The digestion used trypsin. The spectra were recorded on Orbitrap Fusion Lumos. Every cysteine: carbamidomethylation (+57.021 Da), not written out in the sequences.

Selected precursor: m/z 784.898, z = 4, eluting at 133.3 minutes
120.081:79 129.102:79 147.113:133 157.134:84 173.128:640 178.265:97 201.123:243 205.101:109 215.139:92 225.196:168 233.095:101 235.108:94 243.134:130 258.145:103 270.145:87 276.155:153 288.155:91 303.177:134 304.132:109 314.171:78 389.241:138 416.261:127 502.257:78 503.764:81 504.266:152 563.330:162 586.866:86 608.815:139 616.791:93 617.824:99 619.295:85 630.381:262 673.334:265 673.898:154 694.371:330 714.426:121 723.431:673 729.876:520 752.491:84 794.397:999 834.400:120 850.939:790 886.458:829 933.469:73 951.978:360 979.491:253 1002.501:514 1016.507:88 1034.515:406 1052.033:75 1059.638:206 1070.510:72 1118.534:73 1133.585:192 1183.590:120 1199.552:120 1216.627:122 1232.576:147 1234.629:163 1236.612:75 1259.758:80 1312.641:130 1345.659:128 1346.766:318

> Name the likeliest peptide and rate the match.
{"SLSINEKDFVTMAIEIINDIRDDDIEK": 0.99}

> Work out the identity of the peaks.
120.08 imm F; 129.10 y1-18; 147.11 y1; 173.13 a2; 201.12 b2; 205.10 internal TM-28; 215.14 internal IE-28; 233.10 internal TM; 243.13 internal IE; 258.15 y2-18; 270.15 b3-18; 276.16 y2; 288.16 b3; 304.13 internal TMA; 314.17 internal AIE; 389.24 y3; 502.26 y8^2; 504.27 y4; 608.82 b11-18^2; 616.79 y10^2; 617.82 b11^2; 619.30 y5; 673.33 y11^2; 729.88 y12^2; 794.40 y13^2; 850.94 y14^2; 886.46 y15^2; 951.98 y16^2; 979.49 y25^3; 1002.50 y17^2; 1016.51 b9-18; 1034.52 b9; 1052.03 y18^2; 1118.53 y9; 1133.59 b10; 1216.63 b11-18; 1232.58 y10; 1234.63 b11; 1345.66 y11

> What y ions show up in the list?
y1, y2, y3, y4, y5, y8, y9, y10, y11, y12, y13, y14, y15, y16, y17, y18 and y25.

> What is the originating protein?
Condensin complex subunit 3 (YCG1, Q06680), residues 470 to 496.

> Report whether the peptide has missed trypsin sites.
2, after K7 and R21.